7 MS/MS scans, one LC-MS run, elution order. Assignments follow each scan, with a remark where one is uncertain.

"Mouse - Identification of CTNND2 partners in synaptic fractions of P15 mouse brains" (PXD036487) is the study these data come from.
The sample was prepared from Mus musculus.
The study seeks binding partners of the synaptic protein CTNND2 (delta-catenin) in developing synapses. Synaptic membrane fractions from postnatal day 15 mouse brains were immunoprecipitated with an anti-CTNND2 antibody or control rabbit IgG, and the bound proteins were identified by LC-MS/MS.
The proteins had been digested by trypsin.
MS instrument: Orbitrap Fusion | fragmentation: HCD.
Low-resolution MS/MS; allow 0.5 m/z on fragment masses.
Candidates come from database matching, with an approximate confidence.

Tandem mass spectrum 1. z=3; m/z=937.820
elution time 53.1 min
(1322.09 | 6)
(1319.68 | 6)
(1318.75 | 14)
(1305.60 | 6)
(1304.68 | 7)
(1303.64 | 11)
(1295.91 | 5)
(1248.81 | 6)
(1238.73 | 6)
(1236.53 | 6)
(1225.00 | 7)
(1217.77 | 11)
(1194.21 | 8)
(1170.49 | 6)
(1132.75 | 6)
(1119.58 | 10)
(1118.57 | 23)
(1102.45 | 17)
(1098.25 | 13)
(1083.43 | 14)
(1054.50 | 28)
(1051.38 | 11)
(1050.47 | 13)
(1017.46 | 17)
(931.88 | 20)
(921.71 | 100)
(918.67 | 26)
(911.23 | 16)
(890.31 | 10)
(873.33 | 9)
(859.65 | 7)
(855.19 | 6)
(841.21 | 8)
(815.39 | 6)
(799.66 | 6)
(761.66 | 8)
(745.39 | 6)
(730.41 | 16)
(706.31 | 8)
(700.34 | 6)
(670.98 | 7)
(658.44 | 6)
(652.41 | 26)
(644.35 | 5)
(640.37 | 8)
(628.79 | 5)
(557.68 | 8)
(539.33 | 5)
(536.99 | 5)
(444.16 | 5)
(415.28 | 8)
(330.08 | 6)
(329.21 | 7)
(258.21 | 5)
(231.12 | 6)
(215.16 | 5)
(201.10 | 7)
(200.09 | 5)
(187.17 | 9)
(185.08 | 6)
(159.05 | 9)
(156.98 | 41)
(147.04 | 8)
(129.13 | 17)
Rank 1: AEAQAQRAQEEQAWVQLKEQEVLK picked at isotope +1
Conf.: 90%
Next best: none in contention
Mods: none
Share of listed intensity explained: 18%
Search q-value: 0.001
Precursor neutral mass: 2810.438 Da (M+1 peak)
Peaks accounted for:
147.04,y1
745.39,y6
873.33,y7
1170.49,y19^2
201.10,b2
1083.43,b10
670.98,b12^2
706.31,b13^2
1098.25,b19^2
129.13,y1-H2O
1217.77,b21-H2O^2
931.88,parent-H2O^3
159.05,immonium W

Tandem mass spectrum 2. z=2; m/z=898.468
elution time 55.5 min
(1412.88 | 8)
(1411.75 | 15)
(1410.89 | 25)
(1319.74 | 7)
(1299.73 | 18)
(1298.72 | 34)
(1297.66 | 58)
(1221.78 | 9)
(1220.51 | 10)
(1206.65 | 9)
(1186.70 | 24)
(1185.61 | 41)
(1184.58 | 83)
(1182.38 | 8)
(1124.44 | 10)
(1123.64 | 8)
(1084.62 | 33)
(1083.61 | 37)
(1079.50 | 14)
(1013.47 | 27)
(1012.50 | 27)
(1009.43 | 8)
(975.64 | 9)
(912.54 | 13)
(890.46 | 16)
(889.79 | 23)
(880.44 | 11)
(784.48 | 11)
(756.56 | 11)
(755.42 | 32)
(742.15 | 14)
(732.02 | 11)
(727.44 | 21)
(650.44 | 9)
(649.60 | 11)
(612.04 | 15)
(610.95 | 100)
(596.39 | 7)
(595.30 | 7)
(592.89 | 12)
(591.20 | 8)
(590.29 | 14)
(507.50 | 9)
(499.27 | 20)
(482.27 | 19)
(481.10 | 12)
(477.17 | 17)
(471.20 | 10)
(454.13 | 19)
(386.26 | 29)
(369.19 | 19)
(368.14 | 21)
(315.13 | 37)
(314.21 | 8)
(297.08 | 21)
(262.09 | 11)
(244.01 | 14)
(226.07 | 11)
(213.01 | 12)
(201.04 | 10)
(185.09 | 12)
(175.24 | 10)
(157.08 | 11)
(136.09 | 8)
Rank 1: ENAALLTAN(+0.98)GLHLSQSR
Conf.: 95%
Next best: none in contention
Mods: deamidation on N9
Share of listed intensity explained: 56%
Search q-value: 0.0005
Precursor neutral mass: 1794.921 Da
Peaks accounted for:
175.24,y1
262.09,y2
477.17,y4
590.29,y5
727.44,y6
1012.50,y9
1083.61,y10
1184.58,y11
592.89,y11^2
1297.66,y12
649.60,y12^2
1410.89,y13
244.01,b2
315.13,b3
386.26,b4
499.27,b5
784.48,b8
1206.65,b12
1319.74,b13
157.08,y1-H2O
880.44,y8-NH3
226.07,b2-H2O
297.08,b3-H2O
368.14,b4-H2O
482.27,b5-NH3
595.30,b6-NH3
471.20,a5
889.79,parent-H2O^2
1185.61,y11 13C
1298.72,y12 13C
1411.75,y13 13C

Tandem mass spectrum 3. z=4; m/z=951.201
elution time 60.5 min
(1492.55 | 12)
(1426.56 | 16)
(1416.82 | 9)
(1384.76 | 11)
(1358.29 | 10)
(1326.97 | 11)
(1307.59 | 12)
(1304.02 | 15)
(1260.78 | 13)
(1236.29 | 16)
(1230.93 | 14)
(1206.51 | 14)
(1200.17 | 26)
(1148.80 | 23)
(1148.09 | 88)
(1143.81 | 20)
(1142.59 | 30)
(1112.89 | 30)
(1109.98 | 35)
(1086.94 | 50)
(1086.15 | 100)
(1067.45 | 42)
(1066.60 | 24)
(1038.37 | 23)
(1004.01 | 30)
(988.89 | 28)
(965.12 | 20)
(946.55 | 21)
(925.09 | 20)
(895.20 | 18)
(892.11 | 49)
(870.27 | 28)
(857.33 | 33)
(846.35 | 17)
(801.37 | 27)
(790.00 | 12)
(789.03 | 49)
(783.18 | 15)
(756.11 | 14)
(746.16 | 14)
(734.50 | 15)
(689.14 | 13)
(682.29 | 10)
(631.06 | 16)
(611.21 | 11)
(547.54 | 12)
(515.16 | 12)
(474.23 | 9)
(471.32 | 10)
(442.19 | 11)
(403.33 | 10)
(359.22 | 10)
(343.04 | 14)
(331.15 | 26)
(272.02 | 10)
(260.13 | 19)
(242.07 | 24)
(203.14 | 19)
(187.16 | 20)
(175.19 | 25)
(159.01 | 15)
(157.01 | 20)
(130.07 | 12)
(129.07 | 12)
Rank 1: TTGVDAGSEMGSTDILEKETTESLSNGTNSNVEAAKR picked at isotope +2
Conf.: 90%
Next best: none in contention
Mods: none
Share of listed intensity explained: 36%
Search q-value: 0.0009
Precursor neutral mass: 3800.775 Da (M+2 peak)
Peaks accounted for:
175.19,y1
1260.78,y12
631.06,y12^2
1304.02,y24^2
1426.56,y27^2
1086.15,y31^3
1109.98,y32^3
1148.09,y33^3
1200.17,y35^3
203.14,b2
260.13,b3
359.22,b4
474.23,b5
689.14,b8
157.01,y1-H2O
242.07,b3-H2O
331.15,a4
946.55,parent-H2O^4

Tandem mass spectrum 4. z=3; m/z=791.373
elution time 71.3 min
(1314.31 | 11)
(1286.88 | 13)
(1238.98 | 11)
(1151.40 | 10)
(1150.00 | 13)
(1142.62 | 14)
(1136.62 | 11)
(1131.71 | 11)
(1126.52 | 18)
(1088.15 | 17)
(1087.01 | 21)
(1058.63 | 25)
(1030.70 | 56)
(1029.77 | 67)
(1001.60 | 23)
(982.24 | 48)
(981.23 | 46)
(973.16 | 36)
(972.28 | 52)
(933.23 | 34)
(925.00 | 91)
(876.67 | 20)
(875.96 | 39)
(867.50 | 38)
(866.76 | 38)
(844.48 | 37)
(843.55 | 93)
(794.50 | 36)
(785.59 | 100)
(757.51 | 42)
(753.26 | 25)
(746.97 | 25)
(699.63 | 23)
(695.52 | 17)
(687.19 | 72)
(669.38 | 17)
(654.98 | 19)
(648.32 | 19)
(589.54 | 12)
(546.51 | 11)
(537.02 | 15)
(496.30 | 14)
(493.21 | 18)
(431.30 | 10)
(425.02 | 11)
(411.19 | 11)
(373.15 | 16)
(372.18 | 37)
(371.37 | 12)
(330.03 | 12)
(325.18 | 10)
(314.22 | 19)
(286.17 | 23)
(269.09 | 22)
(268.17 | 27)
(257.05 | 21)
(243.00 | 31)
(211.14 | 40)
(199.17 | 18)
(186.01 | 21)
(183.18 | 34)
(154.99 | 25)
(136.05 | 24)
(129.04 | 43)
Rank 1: AGAGGPLYGDGYGFRLPPSS(+79.97)PQK
Conf.: 90%
Next best: AGAGGPLYGDGYGFRLPPS(+79.97)SPQK - 5%
Mods: phosphorylation on S20
Share of listed intensity explained: 48%
Precursor neutral mass: 2371.097 Da
Peaks accounted for, assuming the first:
372.18,y3
933.23,y8
757.51,y13^2
843.55,y15^2
925.00,y16^2
1029.77,y18^2
1058.63,y19^2
1087.01,y20^2
1151.40,y22^2
257.05,b4
411.19,b6
1136.62,b13
794.50,y15-H3PO4^2
875.96,y16-H3PO4^2
669.38,b8-H2O
286.17,a5
129.04,b2 or y1-H2O
496.30,y9-H3PO4^2 or a7
687.19,b8 or y18^3
981.23,y17^2 or y18-H3PO4^2
785.59,parent-H2O^3
136.05,immonium Y

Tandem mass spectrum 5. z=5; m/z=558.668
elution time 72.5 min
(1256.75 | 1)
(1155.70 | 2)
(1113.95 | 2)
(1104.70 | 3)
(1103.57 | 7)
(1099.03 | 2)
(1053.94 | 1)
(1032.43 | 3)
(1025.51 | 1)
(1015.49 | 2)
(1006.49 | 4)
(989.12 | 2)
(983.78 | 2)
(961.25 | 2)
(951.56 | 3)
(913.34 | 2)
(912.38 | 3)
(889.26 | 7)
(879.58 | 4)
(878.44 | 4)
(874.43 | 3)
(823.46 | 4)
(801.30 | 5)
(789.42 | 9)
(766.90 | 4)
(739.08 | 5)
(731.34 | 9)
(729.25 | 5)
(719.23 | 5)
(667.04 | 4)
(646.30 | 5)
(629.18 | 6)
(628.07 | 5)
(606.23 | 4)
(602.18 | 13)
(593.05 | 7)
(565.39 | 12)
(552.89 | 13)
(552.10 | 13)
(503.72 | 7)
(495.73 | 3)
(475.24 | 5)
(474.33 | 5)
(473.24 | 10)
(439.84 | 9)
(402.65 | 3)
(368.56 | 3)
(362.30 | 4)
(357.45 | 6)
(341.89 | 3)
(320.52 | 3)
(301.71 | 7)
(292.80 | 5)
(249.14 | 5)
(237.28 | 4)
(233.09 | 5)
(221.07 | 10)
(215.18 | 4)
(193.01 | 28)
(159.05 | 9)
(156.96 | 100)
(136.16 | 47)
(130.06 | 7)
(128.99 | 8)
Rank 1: GYYFHTENPFKDWPGAFEEGLKR picked at isotope +1
Conf.: 90%
Next best: none in contention
Mods: none
Share of listed intensity explained: 59%
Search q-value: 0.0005
Precursor neutral mass: 2788.304 Da (M+1 peak)
Peaks accounted for:
473.24,y4
237.28,y4^2
602.18,y5
301.71,y5^2
731.34,y6
878.44,y7
439.84,y7^2
1006.49,y9
503.72,y9^2
1103.57,y10
552.10,y10^2
766.90,y13^2
221.07,b2
156.96,y1-H2O
193.01,a2
136.16,immonium Y
159.05,immonium W
1104.70,y10 13C

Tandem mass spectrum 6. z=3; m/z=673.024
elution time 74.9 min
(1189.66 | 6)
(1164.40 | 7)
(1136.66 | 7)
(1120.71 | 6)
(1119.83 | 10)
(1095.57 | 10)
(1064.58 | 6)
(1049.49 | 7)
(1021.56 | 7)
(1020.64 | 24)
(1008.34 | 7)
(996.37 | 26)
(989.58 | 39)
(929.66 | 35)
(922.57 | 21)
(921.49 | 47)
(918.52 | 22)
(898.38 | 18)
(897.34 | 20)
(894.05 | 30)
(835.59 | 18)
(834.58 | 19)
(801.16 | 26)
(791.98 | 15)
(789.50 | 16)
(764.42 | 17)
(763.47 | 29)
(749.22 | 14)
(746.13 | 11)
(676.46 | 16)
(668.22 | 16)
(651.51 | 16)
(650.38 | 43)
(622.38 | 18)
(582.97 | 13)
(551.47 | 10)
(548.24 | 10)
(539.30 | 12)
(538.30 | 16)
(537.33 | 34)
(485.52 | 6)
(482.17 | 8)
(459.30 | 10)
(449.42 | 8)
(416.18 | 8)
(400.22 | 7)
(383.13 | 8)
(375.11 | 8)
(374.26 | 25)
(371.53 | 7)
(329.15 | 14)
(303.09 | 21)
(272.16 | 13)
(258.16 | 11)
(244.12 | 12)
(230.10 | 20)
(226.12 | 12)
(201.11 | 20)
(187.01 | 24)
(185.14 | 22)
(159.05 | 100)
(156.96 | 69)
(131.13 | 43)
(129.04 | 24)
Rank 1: SAAWGGHTEVVSALLYAGVK picked at isotope +1
Conf.: 99%
Next best: none in contention
Mods: none
Share of listed intensity explained: 51%
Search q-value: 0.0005
Precursor neutral mass: 2016.050 Da (M+1 peak)
Peaks accounted for:
303.09,y3
374.26,y4
537.33,y5
650.38,y6
763.47,y7
834.58,y8
921.49,y9
1020.64,y10
801.16,y16^2
894.05,y17^2
929.66,y18^2
230.10,b3
416.18,b4
897.34,b9
449.42,b9^2
996.37,b10
1095.57,b11
548.24,b11^2
129.04,y1-H2O
551.47,y11-H2O^2
791.98,y16-H2O^2
582.97,b12-H2O^2
131.13,a2
375.11,y4 13C
538.30,y5 13C
651.51,y6 13C
764.42,y7 13C
922.57,y9 13C
1021.56,y10 13C

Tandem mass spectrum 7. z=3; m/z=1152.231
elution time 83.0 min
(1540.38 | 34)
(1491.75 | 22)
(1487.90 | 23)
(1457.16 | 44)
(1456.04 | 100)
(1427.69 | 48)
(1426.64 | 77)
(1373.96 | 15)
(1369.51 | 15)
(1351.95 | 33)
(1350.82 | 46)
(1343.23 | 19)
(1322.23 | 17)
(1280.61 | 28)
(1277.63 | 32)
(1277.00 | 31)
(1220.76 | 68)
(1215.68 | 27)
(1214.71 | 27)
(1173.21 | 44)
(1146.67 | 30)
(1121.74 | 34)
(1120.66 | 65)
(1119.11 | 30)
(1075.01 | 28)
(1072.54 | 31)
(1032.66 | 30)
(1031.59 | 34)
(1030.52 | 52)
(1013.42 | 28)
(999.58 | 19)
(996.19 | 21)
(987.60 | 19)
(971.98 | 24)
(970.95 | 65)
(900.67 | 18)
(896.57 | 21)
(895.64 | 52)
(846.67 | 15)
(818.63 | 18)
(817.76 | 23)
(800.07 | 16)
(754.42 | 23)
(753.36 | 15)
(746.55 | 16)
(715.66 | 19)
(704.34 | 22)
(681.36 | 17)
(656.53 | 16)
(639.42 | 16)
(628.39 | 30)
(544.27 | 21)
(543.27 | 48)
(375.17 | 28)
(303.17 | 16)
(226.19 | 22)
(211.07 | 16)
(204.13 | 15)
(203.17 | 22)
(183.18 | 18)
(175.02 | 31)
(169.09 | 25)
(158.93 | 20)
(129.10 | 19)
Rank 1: AMGDPAPIFLSDGTAAAQ(+0.98)CPMGASAPQPGLPEKVR picked at isotope +2
Conf.: 60%
Next best: AMGDPAPIFLSDGTAAAQCPMGASAPQPGLPEKVR picked at isotope +3 - 20%; AMGDPAPIFLSDGTAAAQCPMGASAPQ(+0.98)PGLPEKVR picked at isotope +2 - 10%
Precursor neutral mass: 3453.671 Da (M+2 peak)
Peaks accounted for, assuming the first:
628.39,y5
895.64,y8
1120.66,y10
1220.76,y25^2
1277.00,y26^2
1350.82,y27^2
1456.04,y29^2
970.95,y29^3
203.17,b2
375.17,b4
543.27,b6
753.36,b8
1013.42,b10
996.19,y20-H2O^2
1426.64,b15-H2O
1072.54,a11
175.02,y1 or a2
1215.68,b12 or b26^2
544.27,b6 13C
896.57,y8 13C
1121.74,y10 13C
1427.69,b15-H2O 13C